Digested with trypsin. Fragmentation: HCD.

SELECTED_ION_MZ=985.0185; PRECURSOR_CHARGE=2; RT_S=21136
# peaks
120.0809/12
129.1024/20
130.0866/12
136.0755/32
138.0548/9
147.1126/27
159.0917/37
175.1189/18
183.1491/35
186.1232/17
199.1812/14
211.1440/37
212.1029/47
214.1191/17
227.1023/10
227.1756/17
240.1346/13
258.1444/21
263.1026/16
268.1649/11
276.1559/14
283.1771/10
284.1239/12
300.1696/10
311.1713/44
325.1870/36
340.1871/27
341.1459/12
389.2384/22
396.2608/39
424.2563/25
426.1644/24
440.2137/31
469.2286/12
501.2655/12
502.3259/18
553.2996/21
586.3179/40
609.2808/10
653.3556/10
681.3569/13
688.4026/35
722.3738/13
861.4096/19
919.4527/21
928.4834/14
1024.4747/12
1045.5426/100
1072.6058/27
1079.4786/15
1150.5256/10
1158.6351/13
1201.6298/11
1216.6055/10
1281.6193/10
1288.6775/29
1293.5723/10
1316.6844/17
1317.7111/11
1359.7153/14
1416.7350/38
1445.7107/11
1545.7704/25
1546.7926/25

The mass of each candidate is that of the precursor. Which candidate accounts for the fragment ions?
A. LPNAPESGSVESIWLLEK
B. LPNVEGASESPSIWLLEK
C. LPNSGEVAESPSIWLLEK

Option: B; peptide: LPNVEGASESPSIWLLEK.

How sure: 99%
Annotated peaks: 129.1024 is y1-H2O | 130.0866 is y1-NH3 | 147.1126 is y1 | 159.0917 is Imm-W | 183.1491 is a2 | 186.1232 is int NV-CO | 199.1812 is int LL-CO | 211.1440 is b2 | 212.1029 is int PN | 214.1191 is int NV | 227.1756 is int LL | 258.1444 is y2-H2O | 276.1559 is y2 | 300.1696 is int IW | 311.1713 is int PNV | 325.1870 is b3 | 389.2384 is y3 | 396.2608 is a4 | 424.2563 is b4 | 440.2137 is int PNVE | 502.3259 is y4 | 553.2996 is b5 | 681.3569 is b7 | 688.4026 is y5 | 928.4834 is y17^2 | 1072.6058 is y9 | 1150.5256 is b12-H2O | 1201.6298 is y10 | 1281.6193 is b13 | 1288.6775 is y11 | 1359.7153 is y12 | 1416.7350 is y13 | 1545.7704 is y14